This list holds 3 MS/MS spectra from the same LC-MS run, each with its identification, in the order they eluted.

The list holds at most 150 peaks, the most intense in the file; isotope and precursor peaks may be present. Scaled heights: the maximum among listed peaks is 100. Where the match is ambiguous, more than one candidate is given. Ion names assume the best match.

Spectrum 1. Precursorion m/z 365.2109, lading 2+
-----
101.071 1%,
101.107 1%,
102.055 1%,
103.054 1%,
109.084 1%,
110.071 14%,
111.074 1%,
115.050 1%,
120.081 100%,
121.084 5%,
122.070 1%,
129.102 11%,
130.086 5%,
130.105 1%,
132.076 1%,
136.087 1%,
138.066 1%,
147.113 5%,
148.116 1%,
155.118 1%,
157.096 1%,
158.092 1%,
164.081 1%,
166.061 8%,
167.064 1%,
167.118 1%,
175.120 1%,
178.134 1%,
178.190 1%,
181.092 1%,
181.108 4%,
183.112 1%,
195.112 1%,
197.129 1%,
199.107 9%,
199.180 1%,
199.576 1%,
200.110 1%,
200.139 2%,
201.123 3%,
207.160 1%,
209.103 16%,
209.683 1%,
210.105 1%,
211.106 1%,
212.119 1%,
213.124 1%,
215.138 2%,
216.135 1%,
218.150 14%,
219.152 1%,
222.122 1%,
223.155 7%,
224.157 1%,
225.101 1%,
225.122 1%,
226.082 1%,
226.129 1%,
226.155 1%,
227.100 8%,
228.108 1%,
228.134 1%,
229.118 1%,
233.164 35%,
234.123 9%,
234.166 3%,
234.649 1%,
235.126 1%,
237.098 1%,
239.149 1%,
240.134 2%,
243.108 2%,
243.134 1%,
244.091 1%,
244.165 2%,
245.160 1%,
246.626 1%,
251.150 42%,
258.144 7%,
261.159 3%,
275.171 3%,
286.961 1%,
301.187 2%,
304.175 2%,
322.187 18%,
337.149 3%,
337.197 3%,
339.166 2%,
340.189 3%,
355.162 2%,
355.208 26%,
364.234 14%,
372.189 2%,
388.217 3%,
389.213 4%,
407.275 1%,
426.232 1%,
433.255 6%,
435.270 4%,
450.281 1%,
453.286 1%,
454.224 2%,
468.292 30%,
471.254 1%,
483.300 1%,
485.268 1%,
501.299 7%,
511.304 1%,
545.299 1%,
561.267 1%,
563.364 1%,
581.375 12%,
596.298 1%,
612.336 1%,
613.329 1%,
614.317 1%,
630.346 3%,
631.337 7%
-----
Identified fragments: 147.113 y1 +K, 244.165 y2 +P, 301.187 y3 +G, 388.217 y4 +S, 501.299 y5 +L, 630.346 y6 +E, 229.118 b2 +VE, 129.102 y1-18, 130.086 y1-17, 226.155 y2-18, 612.336 y6-18, 201.123 a2, 101.107 imm. K, 102.055 imm. E, 130.105 y1-18 isotope, 148.116 y1 isotope
Proposed sequence: VELSGPK
Reliability: 90%

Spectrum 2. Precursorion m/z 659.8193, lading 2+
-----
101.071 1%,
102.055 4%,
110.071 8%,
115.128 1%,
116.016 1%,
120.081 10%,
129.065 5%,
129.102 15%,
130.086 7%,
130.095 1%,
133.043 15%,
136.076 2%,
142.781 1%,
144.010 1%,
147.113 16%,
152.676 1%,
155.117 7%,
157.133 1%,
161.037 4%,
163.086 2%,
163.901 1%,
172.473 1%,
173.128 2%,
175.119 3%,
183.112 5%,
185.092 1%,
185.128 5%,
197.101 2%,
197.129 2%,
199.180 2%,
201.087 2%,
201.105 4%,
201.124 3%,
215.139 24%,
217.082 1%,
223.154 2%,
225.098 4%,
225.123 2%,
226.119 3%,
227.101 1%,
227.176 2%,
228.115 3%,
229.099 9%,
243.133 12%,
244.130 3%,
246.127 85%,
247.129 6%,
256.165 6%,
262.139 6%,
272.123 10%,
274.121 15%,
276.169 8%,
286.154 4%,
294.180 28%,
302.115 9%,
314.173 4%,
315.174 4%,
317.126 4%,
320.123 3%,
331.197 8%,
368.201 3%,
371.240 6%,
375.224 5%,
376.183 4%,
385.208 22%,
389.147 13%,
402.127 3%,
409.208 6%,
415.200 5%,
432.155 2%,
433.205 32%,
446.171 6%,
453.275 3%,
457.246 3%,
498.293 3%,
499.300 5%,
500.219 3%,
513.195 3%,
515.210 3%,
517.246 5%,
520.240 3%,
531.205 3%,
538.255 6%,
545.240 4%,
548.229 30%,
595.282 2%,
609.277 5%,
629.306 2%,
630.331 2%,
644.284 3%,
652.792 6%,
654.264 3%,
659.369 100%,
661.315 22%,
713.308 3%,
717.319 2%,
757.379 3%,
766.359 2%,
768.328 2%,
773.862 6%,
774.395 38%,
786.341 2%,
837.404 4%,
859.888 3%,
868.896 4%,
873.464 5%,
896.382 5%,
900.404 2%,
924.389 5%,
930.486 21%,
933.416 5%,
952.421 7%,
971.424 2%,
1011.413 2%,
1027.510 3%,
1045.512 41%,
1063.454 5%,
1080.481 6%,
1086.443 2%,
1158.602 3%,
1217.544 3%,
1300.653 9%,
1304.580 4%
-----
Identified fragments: 147.113 y1 +K, 262.139 y2 +D, 376.183 y3 +N, 433.205 y4 +G, 548.229 y5 +D, 774.395 y7 +LI, 873.464 y8 +V, 930.486 y9 +G, 1045.512 y10 +D, 1158.602 y11 +L, 274.121 b2 +C[Carbamidomethyl]L, 389.147 b3 +D, 446.171 b4 +G, 545.240 b5 +V, 129.102 y1-18, 130.086 y1-17, 244.130 y2-18, 531.205 y5-17, 644.284 y6-17, 757.379 y7-17, 1027.510 y10-18, 133.043 a1, 246.127 a2, 517.246 a5, 199.180 int. LI-28, 227.176 int. LI, 272.123 int. DGV, 385.208 int. LDGV, 402.127 int. DGND, 247.129 a2 isotope
Proposed sequence: C[Carbamidomethyl]LDGVLIDGNDK
Reliability: 99%

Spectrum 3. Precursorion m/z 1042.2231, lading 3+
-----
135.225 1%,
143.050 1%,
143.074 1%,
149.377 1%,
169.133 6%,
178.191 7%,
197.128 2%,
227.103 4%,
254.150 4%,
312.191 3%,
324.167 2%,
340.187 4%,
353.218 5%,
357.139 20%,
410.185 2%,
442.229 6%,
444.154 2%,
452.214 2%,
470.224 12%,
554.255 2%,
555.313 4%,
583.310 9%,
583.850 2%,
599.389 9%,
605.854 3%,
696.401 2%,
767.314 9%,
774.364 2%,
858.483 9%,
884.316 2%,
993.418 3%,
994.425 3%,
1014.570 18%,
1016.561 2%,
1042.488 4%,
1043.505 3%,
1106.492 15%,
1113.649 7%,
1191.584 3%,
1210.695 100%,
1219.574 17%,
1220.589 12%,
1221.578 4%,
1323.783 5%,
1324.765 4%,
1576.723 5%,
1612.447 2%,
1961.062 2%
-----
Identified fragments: 599.389 y5, 858.483 y7 +MQ, 1014.570 y9 +GV, 1113.649 y10 +V, 1210.695 y11 +P, 605.854 y11^2, 1323.783 y12 +I, 324.167 b3 +VHS, 767.314 b7, 993.418 b9 +PE, 1106.492 b10 +I, 1219.574 b11 +L, 1191.584 a11, 169.133 int. PV-28, 197.128 int. PV, 227.103 int. PE, 254.150 int. PVG, 312.191 int. PLT, 340.187 int. PEI, 353.218 int. PVGV, 357.139 int. PSGD, 444.154 int. PEGC[Carbamidomethyl], 470.224 int. PSGDL, 583.310 int. PSGDLL, 994.425 b9 isotope
Proposed sequence: VHSPEGC[Carbamidomethyl]PEILPSGDLLIPVGVMQPLTLR
Reliability: 90%

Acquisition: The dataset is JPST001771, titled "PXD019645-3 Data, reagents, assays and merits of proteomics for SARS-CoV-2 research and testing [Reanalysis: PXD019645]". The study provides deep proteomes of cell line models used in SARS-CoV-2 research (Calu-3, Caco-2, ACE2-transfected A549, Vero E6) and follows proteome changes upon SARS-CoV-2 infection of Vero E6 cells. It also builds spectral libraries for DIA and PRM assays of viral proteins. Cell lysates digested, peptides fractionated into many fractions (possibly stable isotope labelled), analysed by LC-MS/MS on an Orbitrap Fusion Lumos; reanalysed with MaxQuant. Sample details: material: cells. Proteins were proteolysed with trypsin. The data come from Orbitrap Fusion Lumos.